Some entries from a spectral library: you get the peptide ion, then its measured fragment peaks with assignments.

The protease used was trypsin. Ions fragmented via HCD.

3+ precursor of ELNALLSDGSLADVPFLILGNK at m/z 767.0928
158.092 18
159.091 18
171.113 19
173.128 21
175.119 38
183.113 25
183.149 16
185.128 25
185.164 15
186.087 18
187.072 11
187.108 14
187.144 27
197.128 45
199.180 37
201.124 30
211.144 12
212.103 11
213.087 24
213.160 15
215.139 46 a(2)
217.082 13
217.133 65
225.123 19 b(2)-H2O
226.119 21
227.174 29
228.134 23
229.119 15
233.164 25
240.134 20
243.132 22 b(2)
245.128 94
260.087 12 internal SDG
261.157 33 y(2)
283.140 12
284.195 11 internal ILG
299.172 35 internal LNA
300.153 31 internal LAD
318.178 47 y(3)
327.168 12
329.108 11
339.165 61 b(3)-H2O
342.130 18
344.196 12 internal VPF
357.177 26 b(3)
358.212 100 internal PFL
395.229 12
410.202 56 b(4)-H2O
428.215 39 b(4)
431.261 62 y(4)
442.195 11
443.302 21
444.209 11
471.172 11
471.296 39 internal PFLI
496.279 12
523.287 19 b(5)-H2O
524.278 14
541.298 30 b(5)
544.346 28 y(5)
556.387 11
657.434 25 y(6)
804.505 21 y(7)
901.550 79 y(8)
Match confidence: 99%